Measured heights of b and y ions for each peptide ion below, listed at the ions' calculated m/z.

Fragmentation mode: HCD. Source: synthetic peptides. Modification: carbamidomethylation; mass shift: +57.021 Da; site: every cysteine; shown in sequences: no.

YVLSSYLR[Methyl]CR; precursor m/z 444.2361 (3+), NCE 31
-----
1. 175.119 300 (y1)
2. 263.139 600 (b2)
3. 335.150 100 (y2)
4. 434.727 300 (y6++)
5. 478.243 1899 (y7++)
6. 534.785 10000 (y8++)
7. 584.319 2700 (y9++)
-----

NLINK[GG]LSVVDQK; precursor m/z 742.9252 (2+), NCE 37
-----
1. 147.113 1700 (y1)
2. 228.134 10000 (b2)
3. 275.171 4199 (y2)
4. 341.218 3701 (b3)
5. 390.198 4299 (y3)
6. 455.261 500 (b4)
7. 489.267 3899 (y4)
8. 515.798 300 (y8++)
9. 572.820 700 (y9++)
10. 588.335 2000 (y5)
11. 629.362 200 (y10++)
12. 675.367 6699 (y6)
13. 685.904 200 (y11++)
14. 697.399 800 (b5)
15. 788.451 5200 (y7)
16. 810.483 200 (b6)
17. 1030.589 2300 (y8)
18. 1144.632 3799 (y9)
19. 1257.716 1500 (y10)
-----

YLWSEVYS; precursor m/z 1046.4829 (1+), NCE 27
-----
1. 269.113 2976 (y2)
2. 277.155 7383 (b2)
3. 368.182 833 (y3)
4. 463.234 9287 (b3)
5. 497.224 595 (y4)
6. 550.266 5479 (b4)
7. 584.256 595 (y5)
8. 679.309 10000 (b5)
9. 770.336 1071 (y6)
10. 778.377 9761 (b6)
11. 941.440 1904 (b7)
-----

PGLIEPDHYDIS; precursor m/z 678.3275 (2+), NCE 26
-----
1. 106.050 200 (y1)
2. 155.081 1899 (b2)
3. 219.134 600 (y2)
4. 268.166 3601 (b3)
5. 381.250 1500 (b4)
6. 430.219 700 (b8++)
7. 497.224 100 (y4)
8. 510.292 2000 (b5)
9. 511.751 600 (b9++)
10. 569.264 10000 (b10++)
11. 625.806 3301 (b11++)
12. 634.283 400 (y5)
13. 722.372 200 (b7)
14. 846.363 2100 (y7)
15. 859.431 500 (b8)
16. 975.405 1100 (y8)
17. 1022.494 200 (b9)
18. 1088.490 800 (y9)
19. 1137.521 700 (b10)
20. 1201.573 300 (y10)
21. 1258.595 500 (y11)
-----

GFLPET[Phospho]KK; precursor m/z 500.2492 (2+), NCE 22
-----
1. 147.113 200 (y1)
2. 205.097 3101 (b2)
3. 275.208 300 (y2)
4. 318.181 3201 (b3)
5. 341.662 1400 (y5++)
6. 398.204 3401 (y6++)
7. 415.234 100 (b4)
8. 456.222 200 (y3)
9. 471.738 200 (y7++)
10. 682.317 10000 (y5)
11. 795.401 1100 (y6)
-----